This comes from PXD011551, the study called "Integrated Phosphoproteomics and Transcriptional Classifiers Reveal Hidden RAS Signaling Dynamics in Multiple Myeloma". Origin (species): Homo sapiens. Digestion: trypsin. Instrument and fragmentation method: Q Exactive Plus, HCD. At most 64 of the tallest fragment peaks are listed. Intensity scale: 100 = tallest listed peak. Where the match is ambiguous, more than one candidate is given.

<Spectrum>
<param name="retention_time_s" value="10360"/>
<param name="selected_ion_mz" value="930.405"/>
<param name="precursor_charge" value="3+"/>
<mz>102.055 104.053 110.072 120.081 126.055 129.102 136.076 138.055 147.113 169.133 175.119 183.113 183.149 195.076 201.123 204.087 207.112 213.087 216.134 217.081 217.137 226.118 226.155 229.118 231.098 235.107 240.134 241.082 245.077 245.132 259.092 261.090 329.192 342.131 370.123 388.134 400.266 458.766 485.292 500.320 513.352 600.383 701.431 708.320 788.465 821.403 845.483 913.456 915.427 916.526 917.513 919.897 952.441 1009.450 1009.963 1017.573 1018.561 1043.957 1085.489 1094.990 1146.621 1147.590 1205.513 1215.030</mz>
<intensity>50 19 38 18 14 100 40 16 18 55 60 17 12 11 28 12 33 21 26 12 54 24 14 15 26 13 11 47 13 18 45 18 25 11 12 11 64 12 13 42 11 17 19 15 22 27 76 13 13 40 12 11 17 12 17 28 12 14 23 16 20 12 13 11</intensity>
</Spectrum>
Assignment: SFSKEELMS(ph)S(ph)DLEETAGSTSIPKR [0.99]
Modifications: phosphorylation on S9 and phosphorylation on S10; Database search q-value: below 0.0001; Protein: Nucleolar protein 56 (NOP56, O00567); Protein positions: 511-534; Precursor neutral mass: 2788.193 Da
Ion assignments: {"y1": 175.12, "y3": 400.27, "y4": 513.35, "y5": 600.38, "y6": 701.43, "y7": 788.47, "y8": 845.48, "y9": 916.53, "y9++": 458.77, "y10": 1017.57, "y11": 1146.62, "b2": 235.11, "b6": 708.32, "b7": 821.40, "b8": 952.44, "a2": 207.11, "E immonium": 102.06, "M immonium": 104.05, "F immonium": 120.08}